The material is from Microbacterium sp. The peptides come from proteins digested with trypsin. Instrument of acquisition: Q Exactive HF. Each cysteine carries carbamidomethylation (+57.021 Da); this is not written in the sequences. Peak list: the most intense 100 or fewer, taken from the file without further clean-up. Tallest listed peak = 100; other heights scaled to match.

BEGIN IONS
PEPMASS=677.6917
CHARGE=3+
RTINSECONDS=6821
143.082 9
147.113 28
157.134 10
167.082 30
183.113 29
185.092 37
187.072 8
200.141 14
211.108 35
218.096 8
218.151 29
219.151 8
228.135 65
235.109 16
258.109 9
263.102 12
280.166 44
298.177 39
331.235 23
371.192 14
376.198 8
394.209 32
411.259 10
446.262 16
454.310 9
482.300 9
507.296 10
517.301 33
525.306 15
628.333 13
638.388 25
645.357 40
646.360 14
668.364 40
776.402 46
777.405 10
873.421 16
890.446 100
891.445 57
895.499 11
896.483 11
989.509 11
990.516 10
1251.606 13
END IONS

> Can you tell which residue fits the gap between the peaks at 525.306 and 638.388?
Gap 113.082: leucine or isoleucine (L/I), residue mass 113.084.

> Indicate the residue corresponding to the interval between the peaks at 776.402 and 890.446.
The gap amounts to 114.044; the matching residue is asparagine (N) at residue mass 114.043.

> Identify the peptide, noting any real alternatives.
1. INPSILAADFVNMQADLAK: 99%

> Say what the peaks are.
890.446 y8, 228.135 b2, 891.445 y8 13C, 776.402 y7, 280.166 internal PSI-H2O, 645.357 y6, 298.177 internal PSI, 185.092 internal PS, 211.108 b2-NH3, 517.301 y5, 394.209 b4-H2O, 167.082 internal PS-H2O, 218.151 y2, 147.113 y1, 638.388 b6, 331.235 y3, 446.262 y4, 873.421 y8-NH3, 235.109 internal DF-CO, 525.306 b5, 371.192 internal LAAD, 200.141 a2, 646.360 y6 13C, 1251.606 y11, 628.333 y6-NH3, 263.102 internal DF, 895.499 b9, 989.509 y9, 507.296 b5-H2O, 411.259 internal PSIL, 990.516 y9 13C, 777.405 y7 13C, 482.300 internal PSILA, 143.082 internal AA, 258.109 internal AAD, 187.072 internal AD, 219.151 y2 13C

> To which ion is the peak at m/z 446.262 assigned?
The peak at m/z 446.262 belongs to y4, i.e. the last 4 residues (DLAK), charge 1+.

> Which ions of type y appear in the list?
y1, y2, y3, y4, y5, y6, y7, y8, y9 and y11.

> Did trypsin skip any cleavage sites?
None.